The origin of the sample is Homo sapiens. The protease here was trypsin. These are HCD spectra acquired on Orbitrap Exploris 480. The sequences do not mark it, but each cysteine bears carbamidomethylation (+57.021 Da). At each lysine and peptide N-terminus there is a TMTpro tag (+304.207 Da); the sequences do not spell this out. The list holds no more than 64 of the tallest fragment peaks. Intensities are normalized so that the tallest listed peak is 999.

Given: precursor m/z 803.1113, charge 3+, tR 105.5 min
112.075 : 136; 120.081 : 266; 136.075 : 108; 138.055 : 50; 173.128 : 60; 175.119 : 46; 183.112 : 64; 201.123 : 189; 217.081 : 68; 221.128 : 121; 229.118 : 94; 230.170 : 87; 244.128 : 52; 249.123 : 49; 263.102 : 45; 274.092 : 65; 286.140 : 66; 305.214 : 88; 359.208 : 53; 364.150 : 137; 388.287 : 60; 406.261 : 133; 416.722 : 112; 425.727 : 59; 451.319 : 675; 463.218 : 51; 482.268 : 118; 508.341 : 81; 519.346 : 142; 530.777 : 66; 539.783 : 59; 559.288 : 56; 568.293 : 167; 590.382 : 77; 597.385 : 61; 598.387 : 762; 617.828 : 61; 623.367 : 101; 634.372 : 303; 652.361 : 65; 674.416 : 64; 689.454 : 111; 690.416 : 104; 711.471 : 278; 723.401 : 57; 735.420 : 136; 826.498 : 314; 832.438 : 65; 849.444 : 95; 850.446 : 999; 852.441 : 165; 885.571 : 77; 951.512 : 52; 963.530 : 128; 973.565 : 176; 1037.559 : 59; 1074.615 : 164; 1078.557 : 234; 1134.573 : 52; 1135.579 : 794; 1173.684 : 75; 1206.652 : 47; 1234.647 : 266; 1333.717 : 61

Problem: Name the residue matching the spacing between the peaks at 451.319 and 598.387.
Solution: The peaks are 147.068 apart, matching phenylalanine (F) with residue mass 147.068.

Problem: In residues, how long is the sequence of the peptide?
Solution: It contains 16 residues.

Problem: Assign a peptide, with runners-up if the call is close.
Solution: TLDTDLDGVVTFDLFK
Match confidence: firm

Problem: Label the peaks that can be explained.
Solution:
- 451.319: y1
- 598.387: y2
- 711.471: y3
- 826.498: y4
- 973.565: y5
- 1074.615: y6
- 1173.684: y7
- 406.261: b1
- 519.346: b2
- 634.372: b3
- 735.420: b4
- 850.446: b5
- 963.530: b6
- 1078.557: b7
- 1135.579: b8
- 1234.647: b9
- 1333.717: b10
- 832.438: b5-H2O
- 1206.652: a9
- 173.128: internal-VT-CO
- 183.112: internal-VT-H2O
- 201.123: internal-VT
- 217.081: internal-DT
- 221.128: internal-TF-CO
- 229.118: internal-LD
- 249.123: internal-TF
- 263.102: internal-FD
- 286.140: internal-LDG
- 364.150: internal-TFD
- 463.218: internal-VTFD
- 120.081: Imm-F
- 305.214: cleaved tag